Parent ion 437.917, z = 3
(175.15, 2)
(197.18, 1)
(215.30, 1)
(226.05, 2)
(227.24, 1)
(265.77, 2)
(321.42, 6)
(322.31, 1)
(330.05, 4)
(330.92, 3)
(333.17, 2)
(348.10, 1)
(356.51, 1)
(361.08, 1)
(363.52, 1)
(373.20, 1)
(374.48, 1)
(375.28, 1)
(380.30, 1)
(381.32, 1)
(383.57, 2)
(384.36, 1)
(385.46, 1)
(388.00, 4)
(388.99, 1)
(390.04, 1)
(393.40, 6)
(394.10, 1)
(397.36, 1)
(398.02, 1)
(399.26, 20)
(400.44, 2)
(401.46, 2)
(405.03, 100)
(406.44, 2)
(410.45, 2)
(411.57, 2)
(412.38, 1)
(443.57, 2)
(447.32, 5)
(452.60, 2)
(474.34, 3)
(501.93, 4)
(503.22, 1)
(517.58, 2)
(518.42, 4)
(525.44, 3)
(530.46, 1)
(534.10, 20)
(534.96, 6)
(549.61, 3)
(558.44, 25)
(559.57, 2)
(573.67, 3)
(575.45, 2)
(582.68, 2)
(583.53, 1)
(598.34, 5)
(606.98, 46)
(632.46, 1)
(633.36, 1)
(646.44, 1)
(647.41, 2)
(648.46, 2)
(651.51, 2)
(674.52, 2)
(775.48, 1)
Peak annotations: y1 at 175.15; y4 at 447.32; y5 at 518.42; y9^2+ at 501.93; y10^2+ at 558.44; y11^2+ at 606.98; y11^3+ at 405.03; b10^2+ at 534.10; y11-H2O^3+ at 399.26
Possible sequences: {"VPLKVEQANSAR": "firm"}
Modifications: none | Elemental formula: C56H98N18O18 | Calculated mass: 1310.7306 Da | Share of listed intensity explained: 66% | Bond coverage: 7 of 11 | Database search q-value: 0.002 | Precursor neutral mass: 1310.729 Da

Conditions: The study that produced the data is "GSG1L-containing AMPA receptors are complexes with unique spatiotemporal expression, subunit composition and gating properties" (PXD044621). The sample analysed here came from Rattus norvegicus. Recorded for this sample: material: brain membranes; extract: affinity purified protein complexes, in-gel tryptic digest. For digestion, trypsin was used. Mass spectrometer: LTQ Orbitrap Elite. Fragments were measured at unit resolution, so match them within 0.5 m/z.